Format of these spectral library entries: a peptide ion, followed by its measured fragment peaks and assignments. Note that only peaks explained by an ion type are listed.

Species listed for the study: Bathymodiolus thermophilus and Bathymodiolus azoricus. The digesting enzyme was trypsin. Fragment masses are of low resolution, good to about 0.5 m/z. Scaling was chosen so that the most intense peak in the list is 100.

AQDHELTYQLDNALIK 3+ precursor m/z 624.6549
260.35 9 y2
373.43 6 y3
393.80 10 y7(2+)
458.02 26 y8(2+)
470.97 31 b8-H2O(2+)
480.00 26 b8(2+)
534.97 35 b9-H2O(2+)
539.51 23 y9(2+)
543.91 100 b9(2+)
558.39 13 y5
559.32 6 y5 13C
581.30 8 b5
600.44 93 b10(2+)
657.98 13 b11(2+)
673.45 85 y6
674.46 28 y6 13C
694.39 11 b6
750.59 12 b13(2+)
786.54 85 y7
787.58 40 y7 13C
795.42 26 b7
796.42 11 b7 13C
807.09 47 b14(2+)
863.70 65 b15(2+)
897.65 8 y8-NH3
914.60 28 y8
915.61 13 y8 13C
958.49 15 b8
959.47 9 b8 13C
1086.49 12 b9
1087.55 7 b9 13C
Assignment confidence: 99%

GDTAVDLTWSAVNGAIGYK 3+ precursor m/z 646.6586
345.26 10 b4
367.28 40 y3
444.31 24 b5
446.91 14 y9(2+)
480.34 12 y4
490.33 29 y10(2+)
550.50 24 b11-H2O(2+)
559.20 14 b6 or b11(2+)
583.45 52 y11(2+)
599.84 43 b12-H2O(2+)
608.41 76 y6
609.41 22 y6 13C
633.87 59 y12(2+)
672.30 23 b7
673.33 12 b7 13C
720.86 14 b15-H2O(2+)
722.35 84 y7
748.12 57 y14(2+)
755.45 15 b8-H2O
773.55 13 b8
786.68 12 b16(2+)
797.58 100 y15(2+)
804.51 14 y8-NH3
821.51 46 y8
832.94 10 y16(2+)
883.58 20 y17(2+)
887.56 73 b18-H2O(2+)
892.52 10 y9
896.71 22 b18(2+)
1117.50 13 b11
Assignment confidence: 99%

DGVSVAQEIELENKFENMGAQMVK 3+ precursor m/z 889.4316
633.43 12 y6
763.63 7 y13(2+)
820.16 13 y14(2+)
821.63 7 b15-H2O(2+)
851.41 7 y23(3+)
1005.68 20 y17(2+)
1007.55 7 y9
1017.56 10 b18(2+)
1069.78 25 y18(2+)
1081.64 10 b20(2+)
1105.32 86 y19(2+)
1145.81 10 b21(2+) or y20-H2O(2+)
1154.85 36 y20(2+) or y10
1198.39 100 y21(2+)
1261.02 23 b23(2+)
Assignment confidence: 99%

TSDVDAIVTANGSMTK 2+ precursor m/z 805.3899
286.21 4 b3-H2O
379.32 6 y3
403.29 4 b4
466.37 7 y4
500.35 4 b5-H2O
518.32 8 b5
523.23 13 y5
589.29 17 b6
637.38 31 y6
638.36 16 y6 13C
684.38 20 b7-H2O
685.55 5 b7-H2O 13C
691.44 3 y7-NH3
702.38 43 b7
703.38 8 b7 13C
708.41 32 y7
709.40 11 y7 13C
783.47 17 b8-H2O
784.53 4 b8-H2O 13C
791.44 9 y8-H2O
792.46 9 y8-NH3
796.37 17 precursor-H2O(2+)
884.52 9 b9-H2O
890.45 4 y9-H2O
902.54 14 b9
903.57 9 b9 13C
908.51 100 y9
909.47 56 y9 13C
955.49 14 b10-H2O
973.54 12 b10
1004.62 3 y10-NH3
1021.57 33 y10
1022.54 15 y10 13C
1087.62 4 b11
1092.56 9 y11
1144.69 5 b12
1207.65 16 y12
1208.60 7 y12 13C
1231.66 4 b13
1344.68 5 b14-H2O
1362.56 4 b14
Assignment confidence: 99%

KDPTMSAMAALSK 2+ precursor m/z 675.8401
226.10 9 b2-H2O
234.17 5 y2
244.10 8 b2
347.38 5 y3
418.32 4 y4
554.40 49 y11(2+)
602.72 11 b12(2+) or y12-H2O(2+)
611.92 12 y12(2+)
620.46 7 y6
632.35 4 a6
666.57 62 precursor-H2O(2+)
691.47 7 y7
692.54 4 y7 13C
778.45 26 y8
779.51 8 y8 13C
862.36 4 b8
909.45 15 y9
910.63 7 y9 13C
933.40 5 b9
1004.49 8 b10
1010.40 10 y10
1107.52 100 y11
1108.47 40 y11 13C
1117.58 16 b11
1118.47 6 b11 13C
1222.60 35 y12
1223.59 17 y12 13C
Assignment confidence: 99%